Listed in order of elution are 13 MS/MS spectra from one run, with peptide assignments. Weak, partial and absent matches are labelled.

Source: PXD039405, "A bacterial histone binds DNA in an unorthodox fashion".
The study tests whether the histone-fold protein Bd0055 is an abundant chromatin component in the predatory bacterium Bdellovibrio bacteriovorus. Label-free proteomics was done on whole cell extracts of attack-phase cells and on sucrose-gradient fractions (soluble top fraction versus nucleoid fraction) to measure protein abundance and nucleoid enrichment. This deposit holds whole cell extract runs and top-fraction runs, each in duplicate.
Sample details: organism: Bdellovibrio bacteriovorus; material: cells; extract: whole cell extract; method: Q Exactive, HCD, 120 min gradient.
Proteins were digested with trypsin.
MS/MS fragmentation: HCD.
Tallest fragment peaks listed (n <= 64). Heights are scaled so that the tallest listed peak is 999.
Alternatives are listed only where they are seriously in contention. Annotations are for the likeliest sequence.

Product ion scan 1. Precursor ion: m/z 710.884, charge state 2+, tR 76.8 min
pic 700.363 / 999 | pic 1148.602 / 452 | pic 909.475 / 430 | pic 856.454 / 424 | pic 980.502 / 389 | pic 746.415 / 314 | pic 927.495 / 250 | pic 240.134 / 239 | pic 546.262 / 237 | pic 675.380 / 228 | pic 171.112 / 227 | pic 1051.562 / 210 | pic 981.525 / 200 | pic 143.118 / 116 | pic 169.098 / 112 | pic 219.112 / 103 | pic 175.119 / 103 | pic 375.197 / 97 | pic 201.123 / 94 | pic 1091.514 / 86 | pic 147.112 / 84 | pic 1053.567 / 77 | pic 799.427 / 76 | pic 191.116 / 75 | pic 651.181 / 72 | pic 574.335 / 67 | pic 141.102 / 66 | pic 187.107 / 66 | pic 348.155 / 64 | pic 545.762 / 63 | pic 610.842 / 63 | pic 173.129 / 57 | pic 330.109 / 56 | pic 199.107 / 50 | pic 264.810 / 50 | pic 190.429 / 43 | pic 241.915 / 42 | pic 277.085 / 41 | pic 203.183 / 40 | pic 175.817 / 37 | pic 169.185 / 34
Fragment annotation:
- y1, 175.12
- y5, 574.34
- y6, 675.38
- y7, 746.42
- y8, 909.48
- y9, 980.50
- y10, 1051.56
- y11, 1148.60
- b2, 171.11
- a2, 143.12
- int. PAA, 240.13
Putative IDs:
1. AVTPAAYATGQTLR selected as M+1, 99%
Mods: none

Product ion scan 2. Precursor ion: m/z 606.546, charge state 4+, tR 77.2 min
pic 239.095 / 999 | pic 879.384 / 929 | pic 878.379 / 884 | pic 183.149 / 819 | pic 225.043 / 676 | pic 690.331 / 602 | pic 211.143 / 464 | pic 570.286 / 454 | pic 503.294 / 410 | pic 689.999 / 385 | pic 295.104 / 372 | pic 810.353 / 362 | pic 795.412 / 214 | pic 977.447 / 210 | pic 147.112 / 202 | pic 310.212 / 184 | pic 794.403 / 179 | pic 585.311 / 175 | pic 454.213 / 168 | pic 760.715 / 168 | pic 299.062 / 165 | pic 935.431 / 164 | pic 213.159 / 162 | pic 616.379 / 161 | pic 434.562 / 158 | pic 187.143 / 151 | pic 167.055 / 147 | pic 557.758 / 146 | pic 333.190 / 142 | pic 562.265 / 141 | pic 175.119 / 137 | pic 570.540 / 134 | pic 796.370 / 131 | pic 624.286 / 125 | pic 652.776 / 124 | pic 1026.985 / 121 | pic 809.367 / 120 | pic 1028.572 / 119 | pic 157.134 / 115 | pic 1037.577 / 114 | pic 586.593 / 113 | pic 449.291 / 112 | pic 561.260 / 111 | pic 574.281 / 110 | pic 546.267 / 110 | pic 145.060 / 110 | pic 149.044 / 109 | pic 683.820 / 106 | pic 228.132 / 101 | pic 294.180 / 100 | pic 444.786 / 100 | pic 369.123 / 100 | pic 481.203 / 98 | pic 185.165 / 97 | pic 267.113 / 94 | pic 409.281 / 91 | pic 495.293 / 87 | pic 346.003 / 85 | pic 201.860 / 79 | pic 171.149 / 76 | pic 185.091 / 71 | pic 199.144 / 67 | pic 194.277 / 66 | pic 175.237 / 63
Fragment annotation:
- y1, 147.11
- y2, 294.18
- y3, 454.21
- y7, 878.38
- y8, 977.45
- y9++, 557.76
- y14++, 810.35
- y16++, 935.43
- y18+++, 690.00
- y20++++, 570.29
- b2, 145.06
- y20++++ 13C, 570.54
- y18+++ 13C, 690.33
- y7 13C, 879.38
Putative IDs:
1. GSPIVVLHGTDTMHVSAEHC[+57.0215]FK selected as M+1, 90%
Mods: carbamidomethylation on C20

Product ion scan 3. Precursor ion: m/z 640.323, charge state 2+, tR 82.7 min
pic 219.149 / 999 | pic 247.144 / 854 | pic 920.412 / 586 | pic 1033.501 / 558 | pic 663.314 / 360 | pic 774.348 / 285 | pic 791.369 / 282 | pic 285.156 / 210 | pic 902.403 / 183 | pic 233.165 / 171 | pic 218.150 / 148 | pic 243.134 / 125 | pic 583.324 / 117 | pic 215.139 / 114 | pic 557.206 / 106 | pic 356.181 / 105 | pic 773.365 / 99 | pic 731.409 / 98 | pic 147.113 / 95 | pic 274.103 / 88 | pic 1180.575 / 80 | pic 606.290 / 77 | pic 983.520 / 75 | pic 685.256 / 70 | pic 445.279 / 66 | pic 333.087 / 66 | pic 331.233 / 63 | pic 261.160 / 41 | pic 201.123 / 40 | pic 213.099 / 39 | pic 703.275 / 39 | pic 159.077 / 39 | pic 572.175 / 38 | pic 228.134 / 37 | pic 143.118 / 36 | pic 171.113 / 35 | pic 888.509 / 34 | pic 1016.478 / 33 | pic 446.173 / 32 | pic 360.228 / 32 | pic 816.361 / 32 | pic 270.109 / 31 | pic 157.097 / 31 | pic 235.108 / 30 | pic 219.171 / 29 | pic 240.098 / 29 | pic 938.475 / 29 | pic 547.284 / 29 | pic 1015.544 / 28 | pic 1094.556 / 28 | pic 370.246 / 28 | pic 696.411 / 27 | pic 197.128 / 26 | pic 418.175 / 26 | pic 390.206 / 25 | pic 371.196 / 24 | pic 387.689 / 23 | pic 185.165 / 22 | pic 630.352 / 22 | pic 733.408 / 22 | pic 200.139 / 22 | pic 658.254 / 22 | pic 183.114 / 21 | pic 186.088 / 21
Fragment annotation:
- y1, 147.11
- y2, 218.15
- y3, 331.23
- y5, 606.29
- y6, 663.31
- y7, 791.37
- y8, 920.41
- y9, 1033.50
- y10, 1180.58
- b2, 247.14
- b3, 360.23
- y2-H2O, 200.14
- y2-NH3, 201.12
- y7-NH3, 774.35
- y8-H2O, 902.40
- y9-NH3, 1016.48
- a2, 219.15
- int. QG, 186.09
- int. IE-CO, 215.14
- int. FI-CO, 233.17
- int. IE, 243.13
- int. FI, 261.16
- int. GC[+57.0215]N[+0.9840], 333.09
- int. GC[+57.0215]N[+0.9840]I, 446.17
Putative IDs:
1. VFIEQGC[+57.0215]N[+0.9840]IAK, 98%
Mods: carbamidomethylation on C7 and deamidation on N8

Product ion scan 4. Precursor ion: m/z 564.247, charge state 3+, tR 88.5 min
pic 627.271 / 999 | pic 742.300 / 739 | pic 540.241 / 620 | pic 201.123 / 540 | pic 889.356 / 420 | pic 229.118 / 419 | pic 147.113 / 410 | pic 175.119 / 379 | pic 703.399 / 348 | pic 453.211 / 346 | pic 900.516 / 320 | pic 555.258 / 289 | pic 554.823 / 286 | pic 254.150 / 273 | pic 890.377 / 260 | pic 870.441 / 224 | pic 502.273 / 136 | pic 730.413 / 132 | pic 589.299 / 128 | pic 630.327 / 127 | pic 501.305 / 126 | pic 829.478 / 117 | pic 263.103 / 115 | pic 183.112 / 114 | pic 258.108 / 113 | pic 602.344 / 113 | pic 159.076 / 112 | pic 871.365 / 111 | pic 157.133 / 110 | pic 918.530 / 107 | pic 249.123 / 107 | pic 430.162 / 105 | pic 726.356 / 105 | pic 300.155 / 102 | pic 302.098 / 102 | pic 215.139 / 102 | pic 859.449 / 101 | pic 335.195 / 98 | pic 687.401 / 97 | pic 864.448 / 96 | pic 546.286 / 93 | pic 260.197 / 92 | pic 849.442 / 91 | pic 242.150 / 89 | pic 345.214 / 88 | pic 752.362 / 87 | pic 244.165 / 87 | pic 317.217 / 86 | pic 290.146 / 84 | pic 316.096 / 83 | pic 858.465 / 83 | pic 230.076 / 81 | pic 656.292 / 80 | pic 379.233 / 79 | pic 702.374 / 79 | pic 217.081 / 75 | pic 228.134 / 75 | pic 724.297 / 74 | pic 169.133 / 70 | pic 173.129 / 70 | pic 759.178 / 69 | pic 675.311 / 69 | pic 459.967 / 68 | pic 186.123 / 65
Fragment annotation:
- y1, 175.12
- y2, 290.15
- y3, 453.21
- y4, 540.24
- y5, 627.27
- y6, 742.30
- b2, 159.08
- y7-H2O, 871.37
- b3-H2O, 254.15
- b7-H2O, 656.29
- a3, 244.17
- int. N[+0.9840]GE, 302.10
Putative IDs:
1. GTLTN[+0.9840]GEQFDSSYDR, 85%
2. something unlisted, 15%
Mods: deamidation on N5

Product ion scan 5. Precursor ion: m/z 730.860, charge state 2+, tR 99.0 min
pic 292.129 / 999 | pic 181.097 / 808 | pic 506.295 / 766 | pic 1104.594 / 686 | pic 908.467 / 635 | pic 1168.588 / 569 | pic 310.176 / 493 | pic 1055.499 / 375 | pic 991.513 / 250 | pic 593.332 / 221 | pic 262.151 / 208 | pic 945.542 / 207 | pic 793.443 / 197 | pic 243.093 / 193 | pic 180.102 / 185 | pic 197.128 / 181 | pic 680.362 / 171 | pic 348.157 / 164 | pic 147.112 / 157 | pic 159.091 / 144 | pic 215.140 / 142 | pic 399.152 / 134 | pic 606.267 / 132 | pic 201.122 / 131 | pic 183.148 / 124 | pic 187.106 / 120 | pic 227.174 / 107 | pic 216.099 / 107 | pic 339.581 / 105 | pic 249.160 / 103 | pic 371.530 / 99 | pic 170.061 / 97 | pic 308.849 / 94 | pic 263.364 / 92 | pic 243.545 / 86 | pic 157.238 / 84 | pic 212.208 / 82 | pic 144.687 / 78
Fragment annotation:
- y1, 147.11
- y2, 310.18
- y4, 506.30
- y5, 593.33
- y6, 680.36
- y7, 793.44
- y8, 908.47
- y9, 1055.50
- y10, 1168.59
- b2, 292.13
- y9-CH4SO, 991.51
- y10-CH4SO, 1104.59
- int. PV, 197.13
- int. LS, 201.12
Putative IDs:
1. YQLM[+15.9949]DLSSPVYK selected as M+1, 99%
Mods: oxidation on M4

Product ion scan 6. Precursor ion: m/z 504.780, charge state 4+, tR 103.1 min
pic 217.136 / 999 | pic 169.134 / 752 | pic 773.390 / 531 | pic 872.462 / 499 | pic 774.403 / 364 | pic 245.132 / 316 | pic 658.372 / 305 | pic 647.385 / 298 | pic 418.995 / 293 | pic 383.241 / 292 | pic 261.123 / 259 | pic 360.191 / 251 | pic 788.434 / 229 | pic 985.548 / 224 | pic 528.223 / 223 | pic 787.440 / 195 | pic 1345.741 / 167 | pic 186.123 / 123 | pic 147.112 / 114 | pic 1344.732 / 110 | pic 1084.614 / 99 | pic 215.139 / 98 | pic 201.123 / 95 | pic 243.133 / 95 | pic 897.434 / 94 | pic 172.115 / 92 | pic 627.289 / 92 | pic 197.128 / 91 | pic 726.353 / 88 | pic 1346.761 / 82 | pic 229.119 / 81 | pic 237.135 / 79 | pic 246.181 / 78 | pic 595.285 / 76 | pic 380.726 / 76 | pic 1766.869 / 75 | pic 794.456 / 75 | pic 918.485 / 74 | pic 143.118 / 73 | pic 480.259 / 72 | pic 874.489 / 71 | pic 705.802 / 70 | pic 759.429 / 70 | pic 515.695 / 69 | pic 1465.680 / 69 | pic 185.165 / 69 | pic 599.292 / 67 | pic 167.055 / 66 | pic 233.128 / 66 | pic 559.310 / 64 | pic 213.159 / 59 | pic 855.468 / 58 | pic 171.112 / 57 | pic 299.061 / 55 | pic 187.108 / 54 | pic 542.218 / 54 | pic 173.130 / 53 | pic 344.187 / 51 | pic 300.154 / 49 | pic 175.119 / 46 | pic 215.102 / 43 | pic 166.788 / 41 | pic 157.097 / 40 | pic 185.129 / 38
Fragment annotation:
- y1, 147.11
- y2, 246.18
- y3, 383.24
- y5, 658.37
- y6, 773.39
- y7, 872.46
- y8, 985.55
- y9, 1084.61
- y11, 1344.73
- b2, 245.13
- a2, 217.14
- int. LEG, 300.15
- int. PYV, 360.19
- int. DFQH, 528.22
- y11 13C, 1345.74
Putative IDs:
1. IMLEGKPYVIVDFQHVK, 99%
Mods: none

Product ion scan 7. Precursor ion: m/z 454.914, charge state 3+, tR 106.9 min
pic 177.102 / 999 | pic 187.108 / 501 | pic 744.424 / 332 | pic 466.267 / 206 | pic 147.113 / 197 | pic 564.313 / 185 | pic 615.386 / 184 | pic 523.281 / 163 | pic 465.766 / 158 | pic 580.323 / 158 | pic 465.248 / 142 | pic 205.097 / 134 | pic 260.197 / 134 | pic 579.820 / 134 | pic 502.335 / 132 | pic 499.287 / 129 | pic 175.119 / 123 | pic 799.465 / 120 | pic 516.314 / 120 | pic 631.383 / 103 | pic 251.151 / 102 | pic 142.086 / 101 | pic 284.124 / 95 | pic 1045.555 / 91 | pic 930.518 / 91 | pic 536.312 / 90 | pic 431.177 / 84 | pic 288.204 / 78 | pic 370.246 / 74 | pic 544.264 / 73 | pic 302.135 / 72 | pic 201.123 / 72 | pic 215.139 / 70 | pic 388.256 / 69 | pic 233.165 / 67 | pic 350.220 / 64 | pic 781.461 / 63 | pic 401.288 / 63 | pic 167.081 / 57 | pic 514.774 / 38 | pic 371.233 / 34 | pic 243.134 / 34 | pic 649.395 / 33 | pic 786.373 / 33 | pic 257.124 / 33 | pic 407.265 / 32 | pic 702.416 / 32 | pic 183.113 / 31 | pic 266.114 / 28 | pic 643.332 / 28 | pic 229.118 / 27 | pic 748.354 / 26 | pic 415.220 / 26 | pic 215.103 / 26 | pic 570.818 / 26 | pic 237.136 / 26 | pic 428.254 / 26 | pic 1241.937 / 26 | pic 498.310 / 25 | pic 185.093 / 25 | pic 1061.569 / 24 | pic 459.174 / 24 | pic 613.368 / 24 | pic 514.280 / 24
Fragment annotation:
- y1, 147.11
- y2, 260.20
- y3, 388.26
- y4, 516.31
- y5, 615.39
- y6, 744.42
- y7, 930.52
- y7++, 465.77
- y8, 1045.56
- y8++, 523.28
- y9++, 579.82
- b2, 205.10
- b6, 748.35
- y3-H2O, 370.25
- y3-NH3, 371.23
- y4-NH3, 499.29
- y8-H2O++, 514.28
- y9-H2O++, 570.82
- a2, 177.10
- int. LD-CO, 201.12
- int. LD, 229.12
- int. QQ, 257.12
- int. DK[+58.0055], 302.14
- int. LDK[+58.0055], 415.22
- int. DK[+58.0055]E, 431.18
- int. LDK[+58.0055]E, 544.26
- y9++ 13C, 580.32
Putative IDs:
1. GFLDK[+58.0055]EVQQLK, 75%
2. something unlisted, 25%

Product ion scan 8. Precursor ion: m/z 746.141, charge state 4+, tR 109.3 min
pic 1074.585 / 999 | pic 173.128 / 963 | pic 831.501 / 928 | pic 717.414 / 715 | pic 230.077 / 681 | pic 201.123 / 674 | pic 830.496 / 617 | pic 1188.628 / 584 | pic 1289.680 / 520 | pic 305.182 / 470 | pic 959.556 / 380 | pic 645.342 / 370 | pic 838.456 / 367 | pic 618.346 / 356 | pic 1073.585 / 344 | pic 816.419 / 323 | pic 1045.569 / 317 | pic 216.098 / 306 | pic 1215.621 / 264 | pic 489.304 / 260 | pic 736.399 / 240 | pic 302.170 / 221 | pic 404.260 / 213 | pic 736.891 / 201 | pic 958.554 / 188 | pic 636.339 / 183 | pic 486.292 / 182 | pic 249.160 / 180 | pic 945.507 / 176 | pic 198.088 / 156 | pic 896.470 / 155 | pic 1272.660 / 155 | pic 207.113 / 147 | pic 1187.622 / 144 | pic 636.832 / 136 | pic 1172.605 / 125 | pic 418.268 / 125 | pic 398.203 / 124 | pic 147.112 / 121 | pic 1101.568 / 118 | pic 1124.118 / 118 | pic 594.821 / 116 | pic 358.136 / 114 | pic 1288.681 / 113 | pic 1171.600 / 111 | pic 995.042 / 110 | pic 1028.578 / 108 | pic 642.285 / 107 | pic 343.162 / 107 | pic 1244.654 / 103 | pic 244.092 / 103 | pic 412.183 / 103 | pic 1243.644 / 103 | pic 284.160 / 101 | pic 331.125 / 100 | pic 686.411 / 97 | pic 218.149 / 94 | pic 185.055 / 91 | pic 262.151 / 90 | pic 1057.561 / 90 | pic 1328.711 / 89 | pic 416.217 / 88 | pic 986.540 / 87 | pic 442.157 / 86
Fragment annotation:
- y1, 147.11
- y3, 404.26
- y7, 816.42
- y12, 1328.71
- y15++, 838.46
- y17++, 945.51
- y18++, 995.04
- y19++, 1045.57
- b2, 230.08
- b3, 343.16
- b4-H2O, 412.18
Putative IDs:
1. DNISFGTGVTVVDPLHGDIVKPAEDTRK selected as M+1, 90%
Mods: none

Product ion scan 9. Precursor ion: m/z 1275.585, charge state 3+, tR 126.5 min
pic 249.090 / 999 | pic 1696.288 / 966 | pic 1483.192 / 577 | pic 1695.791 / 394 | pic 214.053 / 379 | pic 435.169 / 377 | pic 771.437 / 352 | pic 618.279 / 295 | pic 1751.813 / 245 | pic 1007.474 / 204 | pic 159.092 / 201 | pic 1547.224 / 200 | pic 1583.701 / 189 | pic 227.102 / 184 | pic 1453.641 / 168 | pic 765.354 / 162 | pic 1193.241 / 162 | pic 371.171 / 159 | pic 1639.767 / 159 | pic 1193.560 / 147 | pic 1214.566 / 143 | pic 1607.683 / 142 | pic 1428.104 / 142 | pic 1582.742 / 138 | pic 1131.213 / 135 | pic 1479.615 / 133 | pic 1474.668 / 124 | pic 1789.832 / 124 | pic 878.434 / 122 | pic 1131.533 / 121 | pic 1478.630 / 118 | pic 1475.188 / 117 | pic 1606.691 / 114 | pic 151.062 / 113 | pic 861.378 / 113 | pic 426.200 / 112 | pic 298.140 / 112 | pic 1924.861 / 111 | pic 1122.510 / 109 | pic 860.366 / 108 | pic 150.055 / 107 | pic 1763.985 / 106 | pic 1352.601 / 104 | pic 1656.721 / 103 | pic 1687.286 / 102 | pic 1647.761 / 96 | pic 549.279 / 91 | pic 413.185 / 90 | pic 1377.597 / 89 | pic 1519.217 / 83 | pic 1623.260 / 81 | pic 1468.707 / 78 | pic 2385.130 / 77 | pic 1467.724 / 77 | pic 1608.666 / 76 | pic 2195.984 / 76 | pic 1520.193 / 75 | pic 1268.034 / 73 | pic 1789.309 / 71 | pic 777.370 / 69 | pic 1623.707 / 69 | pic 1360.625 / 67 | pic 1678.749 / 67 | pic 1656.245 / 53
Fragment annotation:
- y6, 618.28
- y7, 765.35
- y8, 878.43
- y9, 1007.47
- y10, 1122.51
- y12, 1352.60
- y13, 1453.64
- y16, 1751.81
- y28++, 1483.19
- y30++, 1547.22
- y31++, 1582.74
- y33++, 1695.79
- b2, 249.09
- b3, 435.17
- b8, 860.37
- y28-NH3++, 1474.67
- y33-NH3++, 1687.29
- b3-CH4SO, 371.17
- int. PE, 227.10
- int. PEA, 298.14
- int. WPE, 413.19
- int. PEAGA, 426.20
- immonium W, 159.09
- y33++ 13C, 1696.29
Putative IDs:
1. TM[+15.9949]WPEAGAPGAFIAVDRN[+0.9840]GDGQITTEDELFGNQGDK, 90%
Mods: oxidation on M2 and deamidation on N18

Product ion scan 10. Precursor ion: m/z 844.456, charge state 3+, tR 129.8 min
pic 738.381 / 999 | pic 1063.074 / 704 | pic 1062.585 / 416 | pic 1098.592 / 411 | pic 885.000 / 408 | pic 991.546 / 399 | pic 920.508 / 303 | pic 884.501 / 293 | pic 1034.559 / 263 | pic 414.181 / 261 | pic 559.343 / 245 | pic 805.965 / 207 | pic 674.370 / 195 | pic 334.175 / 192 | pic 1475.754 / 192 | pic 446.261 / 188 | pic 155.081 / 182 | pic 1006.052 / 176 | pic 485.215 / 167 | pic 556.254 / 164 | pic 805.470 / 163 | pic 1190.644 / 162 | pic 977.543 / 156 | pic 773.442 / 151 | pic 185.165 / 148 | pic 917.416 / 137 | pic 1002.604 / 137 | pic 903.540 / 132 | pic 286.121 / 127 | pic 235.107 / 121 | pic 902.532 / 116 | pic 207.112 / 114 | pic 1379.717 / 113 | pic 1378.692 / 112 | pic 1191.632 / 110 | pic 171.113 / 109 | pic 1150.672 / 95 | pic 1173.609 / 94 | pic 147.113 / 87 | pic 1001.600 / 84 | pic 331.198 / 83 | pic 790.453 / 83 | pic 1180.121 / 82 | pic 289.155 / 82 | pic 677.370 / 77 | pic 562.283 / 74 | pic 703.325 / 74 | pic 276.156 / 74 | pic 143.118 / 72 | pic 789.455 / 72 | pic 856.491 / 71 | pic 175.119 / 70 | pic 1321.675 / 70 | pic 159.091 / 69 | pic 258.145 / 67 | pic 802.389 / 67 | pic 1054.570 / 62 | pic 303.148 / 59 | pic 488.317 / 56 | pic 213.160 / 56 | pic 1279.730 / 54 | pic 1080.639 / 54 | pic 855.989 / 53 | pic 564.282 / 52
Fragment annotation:
- y1, 175.12
- y4, 488.32
- y14++, 805.47
- y15++, 855.99
- y16++, 884.50
- y17++, 977.54
- y18++, 1006.05
- y19++, 1034.56
- y20++, 1063.07
- y21++, 1098.59
- y22++, 1180.12
- b2, 171.11
- b3, 334.18
- a2, 143.12
- immonium W, 159.09
- y14++ 13C, 805.97
- y15++ 13C, 856.49
- y16++ 13C, 885.00
Putative IDs:
1. VAYAGGGWGTPVLLADRVEELSLR selected as M+2, 90%
Mods: none

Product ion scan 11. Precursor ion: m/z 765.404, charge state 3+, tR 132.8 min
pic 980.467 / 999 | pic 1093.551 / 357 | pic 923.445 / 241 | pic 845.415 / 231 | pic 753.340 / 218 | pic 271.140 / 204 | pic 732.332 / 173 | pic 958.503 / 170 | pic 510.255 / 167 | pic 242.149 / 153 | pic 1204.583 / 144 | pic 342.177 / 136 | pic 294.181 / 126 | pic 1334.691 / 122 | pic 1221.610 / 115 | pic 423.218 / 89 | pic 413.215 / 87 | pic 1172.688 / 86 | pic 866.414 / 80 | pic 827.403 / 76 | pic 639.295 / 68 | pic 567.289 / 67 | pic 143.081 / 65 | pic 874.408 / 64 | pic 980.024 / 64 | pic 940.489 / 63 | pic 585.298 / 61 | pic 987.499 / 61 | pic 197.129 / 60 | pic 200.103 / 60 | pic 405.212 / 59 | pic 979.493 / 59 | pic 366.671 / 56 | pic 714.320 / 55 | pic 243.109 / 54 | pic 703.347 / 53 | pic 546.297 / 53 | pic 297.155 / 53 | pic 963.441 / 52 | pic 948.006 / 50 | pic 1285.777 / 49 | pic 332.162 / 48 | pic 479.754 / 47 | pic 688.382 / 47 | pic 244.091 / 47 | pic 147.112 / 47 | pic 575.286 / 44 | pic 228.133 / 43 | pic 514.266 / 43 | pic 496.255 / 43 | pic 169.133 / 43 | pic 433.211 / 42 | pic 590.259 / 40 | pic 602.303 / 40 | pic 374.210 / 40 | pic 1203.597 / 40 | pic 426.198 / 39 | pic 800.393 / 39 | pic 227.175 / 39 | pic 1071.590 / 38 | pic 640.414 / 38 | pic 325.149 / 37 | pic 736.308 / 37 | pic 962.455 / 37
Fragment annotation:
- y1, 147.11
- y2, 294.18
- y4, 510.26
- y5, 639.30
- y6, 753.34
- y8, 923.45
- y9, 980.47
- y10, 1093.55
- y11, 1221.61
- y12, 1334.69
- y17++, 940.49
- b2, 143.08
- b3, 271.14
- b4, 342.18
- b5, 413.22
- b6, 514.27
- b7, 585.30
- b8, 732.33
- b9, 845.42
- b10, 958.50
- b11, 1071.59
- y3-H2O, 405.21
- y6-NH3, 736.31
- y9-H2O, 962.46
- y9-NH3, 963.44
- y11-H2O, 1203.60
- y11-NH3, 1204.58
- y11-H2O++, 602.30
- b4-NH3, 325.15
- b6-H2O, 496.26
- b7-H2O, 567.29
- b8-H2O, 714.32
- b9-H2O, 827.40
- int. AQ, 200.10
- int. LL, 227.18
- int. LN, 228.13
- int. LQ, 242.15
- int. NE, 244.09
- int. AM[+15.9949]L, 332.16
- int. M[+15.9949]LL, 374.21
- int. TAM[+15.9949]L, 433.21
Putative IDs:
1. AAQAATAM[+15.9949]LLLQLGGLNESEFK selected as M+2, 99%
Mods: oxidation on M8

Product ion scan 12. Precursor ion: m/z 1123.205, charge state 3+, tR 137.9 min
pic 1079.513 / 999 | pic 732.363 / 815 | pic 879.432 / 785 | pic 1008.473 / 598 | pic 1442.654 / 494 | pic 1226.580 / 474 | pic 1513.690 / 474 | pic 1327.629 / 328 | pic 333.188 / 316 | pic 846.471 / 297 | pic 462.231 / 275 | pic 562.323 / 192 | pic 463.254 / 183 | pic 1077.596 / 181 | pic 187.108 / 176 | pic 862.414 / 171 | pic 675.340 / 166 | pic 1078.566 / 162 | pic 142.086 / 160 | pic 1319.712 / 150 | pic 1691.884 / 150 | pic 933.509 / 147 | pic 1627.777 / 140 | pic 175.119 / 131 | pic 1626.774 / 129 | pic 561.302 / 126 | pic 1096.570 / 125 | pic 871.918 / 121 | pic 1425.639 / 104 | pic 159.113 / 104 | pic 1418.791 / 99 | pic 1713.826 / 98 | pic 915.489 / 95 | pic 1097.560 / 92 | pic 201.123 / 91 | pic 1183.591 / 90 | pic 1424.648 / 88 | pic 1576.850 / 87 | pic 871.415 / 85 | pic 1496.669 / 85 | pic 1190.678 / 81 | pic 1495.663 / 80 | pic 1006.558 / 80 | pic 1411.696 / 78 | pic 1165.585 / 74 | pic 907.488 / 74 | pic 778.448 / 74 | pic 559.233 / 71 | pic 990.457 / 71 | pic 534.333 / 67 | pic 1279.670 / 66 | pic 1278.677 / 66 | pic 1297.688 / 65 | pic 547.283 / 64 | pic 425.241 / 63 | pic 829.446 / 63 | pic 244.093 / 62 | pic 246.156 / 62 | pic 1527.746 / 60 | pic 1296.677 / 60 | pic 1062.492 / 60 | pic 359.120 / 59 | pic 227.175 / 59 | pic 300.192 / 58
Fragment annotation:
- y1, 175.12
- y2, 246.16
- y3, 333.19
- y4, 462.23
- y5, 561.30
- y6, 675.34
- y7, 732.36
- y8, 879.43
- y9, 1008.47
- y10, 1079.51
- y11, 1226.58
- y12, 1327.63
- y13, 1442.65
- y14, 1513.69
- y15, 1626.77
- b2, 300.19
- b3, 463.25
- b4, 562.32
- b7, 846.47
- b8, 933.51
- b9, 1096.57
- b10, 1183.59
- b11, 1296.68
- b15++, 871.42
- y9-H2O, 990.46
- y10-NH3, 1062.49
- y13-H2O, 1424.65
- y13-NH3, 1425.64
- y14-NH3, 1496.67
- b2-NH3++, 142.09
- b7-NH3, 829.45
- b8-H2O, 915.49
- b9-H2O, 1078.57
- b10-H2O, 1165.59
- b11-H2O, 1278.68
- a1, 159.11
- int. LS, 201.12
- int. DQ, 244.09
- int. DDQ, 359.12
- b15++ 13C, 871.92
- b11-H2O 13C, 1279.67
- b11 13C, 1297.69
- y15 13C, 1627.78
Putative IDs:
1. K[+58.0055]IYVGNLSYSLDDQSLADTFAEFGNVESAR, 75%
2. something unlisted, 25%

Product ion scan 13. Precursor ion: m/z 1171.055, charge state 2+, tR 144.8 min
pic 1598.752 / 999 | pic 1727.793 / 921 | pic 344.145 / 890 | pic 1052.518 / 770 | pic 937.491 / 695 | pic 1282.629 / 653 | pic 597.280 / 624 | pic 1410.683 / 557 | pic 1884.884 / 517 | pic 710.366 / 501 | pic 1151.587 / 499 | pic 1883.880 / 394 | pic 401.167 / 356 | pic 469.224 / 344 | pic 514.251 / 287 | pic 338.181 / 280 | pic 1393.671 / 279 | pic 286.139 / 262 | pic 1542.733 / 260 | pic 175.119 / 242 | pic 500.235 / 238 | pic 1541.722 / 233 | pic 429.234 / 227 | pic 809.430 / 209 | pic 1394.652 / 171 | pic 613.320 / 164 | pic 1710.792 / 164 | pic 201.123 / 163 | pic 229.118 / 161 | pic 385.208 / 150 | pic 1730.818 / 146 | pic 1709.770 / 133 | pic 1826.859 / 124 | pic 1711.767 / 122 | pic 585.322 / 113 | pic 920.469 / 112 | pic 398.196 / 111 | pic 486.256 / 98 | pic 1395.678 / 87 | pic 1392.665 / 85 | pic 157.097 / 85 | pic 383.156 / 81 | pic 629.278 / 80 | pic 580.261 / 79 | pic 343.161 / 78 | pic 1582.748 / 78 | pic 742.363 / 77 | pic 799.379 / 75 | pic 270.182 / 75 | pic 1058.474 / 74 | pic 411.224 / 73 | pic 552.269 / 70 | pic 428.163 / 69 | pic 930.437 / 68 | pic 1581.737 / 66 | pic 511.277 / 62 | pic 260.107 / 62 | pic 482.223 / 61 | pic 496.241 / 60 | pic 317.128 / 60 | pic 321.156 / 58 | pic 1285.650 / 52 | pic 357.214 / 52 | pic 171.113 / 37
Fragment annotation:
- y1, 175.12
- y2, 338.18
- y3, 469.22
- y4, 597.28
- y5, 710.37
- y6, 809.43
- y7, 937.49
- y8, 1052.52
- y9, 1151.59
- y10, 1282.63
- y11, 1410.68
- y12, 1541.72
- y13, 1598.75
- y14, 1727.79
- y15, 1826.86
- y16, 1883.88
- b2, 229.12
- b3, 344.15
- b5, 514.25
- b6, 613.32
- b7, 742.36
- b8, 799.38
- b10, 1058.47
- y2-NH3, 321.16
- y7-NH3, 920.47
- y11-H2O, 1392.67
- y11-NH3, 1393.67
- y14-H2O, 1709.77
- b5-H2O, 496.24
- a2, 201.12
- a5, 486.26
- a6, 585.32
- int. GV, 157.10
- int. IG, 171.11
- int. MQ, 260.11
- int. IGV, 270.18
- int. DIG, 286.14
- int. GMQ, 317.13
- int. VDQ, 343.16
- int. DIGV, 385.21
- int. DDIG, 401.17
- y12 13C, 1542.73
- y16 13C, 1884.88
Putative IDs:
1. LDDIGVEGMQMVDQVIQMYR selected as M+1, 99%
Mods: none